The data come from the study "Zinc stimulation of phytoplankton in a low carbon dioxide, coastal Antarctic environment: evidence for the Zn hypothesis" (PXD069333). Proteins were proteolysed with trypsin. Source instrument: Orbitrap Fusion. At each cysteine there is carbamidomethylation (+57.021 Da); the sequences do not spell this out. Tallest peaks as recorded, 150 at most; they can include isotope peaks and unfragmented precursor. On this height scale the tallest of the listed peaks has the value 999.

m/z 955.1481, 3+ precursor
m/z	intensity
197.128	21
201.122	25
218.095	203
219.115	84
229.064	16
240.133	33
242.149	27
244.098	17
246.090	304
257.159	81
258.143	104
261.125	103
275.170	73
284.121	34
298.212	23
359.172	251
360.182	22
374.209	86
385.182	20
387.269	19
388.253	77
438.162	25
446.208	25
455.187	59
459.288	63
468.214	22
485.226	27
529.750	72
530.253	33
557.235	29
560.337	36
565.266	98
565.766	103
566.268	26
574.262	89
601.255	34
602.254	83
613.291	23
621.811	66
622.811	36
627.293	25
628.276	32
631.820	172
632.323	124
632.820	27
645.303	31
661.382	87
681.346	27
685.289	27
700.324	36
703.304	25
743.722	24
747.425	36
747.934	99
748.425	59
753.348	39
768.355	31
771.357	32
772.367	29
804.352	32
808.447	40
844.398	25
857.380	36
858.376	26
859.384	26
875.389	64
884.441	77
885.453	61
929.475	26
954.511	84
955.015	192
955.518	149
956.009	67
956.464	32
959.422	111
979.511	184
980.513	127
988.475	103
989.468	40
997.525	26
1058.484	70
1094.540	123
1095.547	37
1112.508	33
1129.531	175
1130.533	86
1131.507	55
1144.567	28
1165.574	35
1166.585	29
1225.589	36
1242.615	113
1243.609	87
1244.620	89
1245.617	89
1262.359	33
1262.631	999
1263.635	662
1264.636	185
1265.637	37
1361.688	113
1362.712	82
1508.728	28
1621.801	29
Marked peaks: 275.170 -> y2, 388.253 -> y3, 459.288 -> y4, 560.337 -> y5, 661.382 -> y6, 808.447 -> y7, 979.511 -> y9, 1094.540 -> y10, 1165.574 -> y11, 1262.631 -> y12, 631.820 -> y12(2+), 1361.688 -> y13, 681.346 -> y13(2+), 1508.728 -> y14, 1621.801 -> y15, 246.090 -> b2, 359.172 -> b3, 446.208 -> b4, 574.262 -> b6, 645.303 -> b7, 844.398 -> b9, 959.422 -> b10, 1058.484 -> b11, 1129.531 -> b12, 1242.615 -> b13, 257.159 -> y2-H2O, 258.143 -> y2-NH3, 1244.620 -> y12-H2O, 229.064 -> b2-NH3, 557.235 -> b6-NH3, 627.293 -> b7-H2O, 628.276 -> b7-NH3, 1112.508 -> b12-NH3, 1225.589 -> b13-NH3, 218.095 -> a2, 197.128 -> int(VP), 201.122 -> int(IS), 242.149 -> int(IQ), 261.125 -> int(LM[Oxidation]), 284.121 -> int(PAD), 298.212 -> int(ALL), 374.209 -> int(LLM[Oxidation]), 455.187 -> int(PADGN), 602.254 -> int(PADGNF), 632.323 -> y12(2+)+i, 632.820 -> y12(2+)+2i, 980.513 -> y9+i, 1095.547 -> y10+i, 1130.533 -> b12+i, 1166.585 -> y11+i, 1243.609 -> b13+i, 1245.617 -> y12-H2O+i, 1263.635 -> y12+i, 1264.636 -> y12+2i, 1265.637 -> y12+3i
Call: NMISGAAQADVALLM[Oxidation]VPADGNFTTAIQK - 99%
Formula: C123H203N33O41S2 | Calculated monoisotopic mass: 2862.4256 Da | Precursor mass error: -1.1 ppm | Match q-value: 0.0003 | Neutral mass: 2862.422 Da